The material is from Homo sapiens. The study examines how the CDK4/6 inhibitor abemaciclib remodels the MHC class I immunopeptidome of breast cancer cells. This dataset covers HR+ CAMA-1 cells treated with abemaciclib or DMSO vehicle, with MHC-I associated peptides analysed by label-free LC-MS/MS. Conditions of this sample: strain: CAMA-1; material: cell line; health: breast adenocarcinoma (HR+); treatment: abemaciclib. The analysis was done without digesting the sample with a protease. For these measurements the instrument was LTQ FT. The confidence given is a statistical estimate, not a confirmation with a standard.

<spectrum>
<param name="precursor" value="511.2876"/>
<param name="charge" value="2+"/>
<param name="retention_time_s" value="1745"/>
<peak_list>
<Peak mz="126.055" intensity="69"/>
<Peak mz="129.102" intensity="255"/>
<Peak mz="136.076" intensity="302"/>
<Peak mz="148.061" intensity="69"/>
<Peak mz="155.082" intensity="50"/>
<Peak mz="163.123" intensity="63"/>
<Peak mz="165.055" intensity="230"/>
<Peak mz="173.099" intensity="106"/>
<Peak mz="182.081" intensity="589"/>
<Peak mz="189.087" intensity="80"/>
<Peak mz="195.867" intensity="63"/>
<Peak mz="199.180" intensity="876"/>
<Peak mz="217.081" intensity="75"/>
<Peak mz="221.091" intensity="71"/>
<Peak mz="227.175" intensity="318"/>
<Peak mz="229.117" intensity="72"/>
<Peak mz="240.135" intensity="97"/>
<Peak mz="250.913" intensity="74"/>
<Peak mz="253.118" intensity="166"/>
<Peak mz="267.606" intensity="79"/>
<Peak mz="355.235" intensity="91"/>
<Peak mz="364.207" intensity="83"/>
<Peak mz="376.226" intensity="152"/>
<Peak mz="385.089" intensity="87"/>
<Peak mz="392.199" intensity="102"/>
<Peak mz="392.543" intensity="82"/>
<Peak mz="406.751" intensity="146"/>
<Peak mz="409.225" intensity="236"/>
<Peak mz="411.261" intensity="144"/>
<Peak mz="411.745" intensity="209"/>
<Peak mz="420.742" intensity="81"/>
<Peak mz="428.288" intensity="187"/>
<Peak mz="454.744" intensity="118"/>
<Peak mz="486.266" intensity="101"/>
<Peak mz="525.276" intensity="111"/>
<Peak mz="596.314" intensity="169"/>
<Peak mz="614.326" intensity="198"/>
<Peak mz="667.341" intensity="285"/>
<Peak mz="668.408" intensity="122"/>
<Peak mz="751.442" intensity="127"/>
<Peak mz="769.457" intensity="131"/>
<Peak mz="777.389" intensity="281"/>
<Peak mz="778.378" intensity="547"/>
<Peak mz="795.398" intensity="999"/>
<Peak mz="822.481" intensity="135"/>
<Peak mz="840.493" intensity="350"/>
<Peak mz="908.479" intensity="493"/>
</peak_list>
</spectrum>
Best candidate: ILQKGQTAY
Match confidence: very strong, 99%
Mods: none
Formula: C46H76N12O14
Bond coverage: 6 of 8
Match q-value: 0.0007
Neutral mass: 1020.561 Da
Fragment assignments:
immonium Y 136.076
y1 182.081
a2 199.180
b2 227.175
y2 253.118
b3 355.235
b7-H2O^2+ 376.226
b8-H2O^2+ 411.745
y8^2+ 454.744
y6 667.341
b6 668.408
b7-H2O 751.442
b7 769.457
y7-H2O 777.389
y7-NH3 778.378
y7 795.398
b8-H2O 822.481
b8 840.493
y8 908.479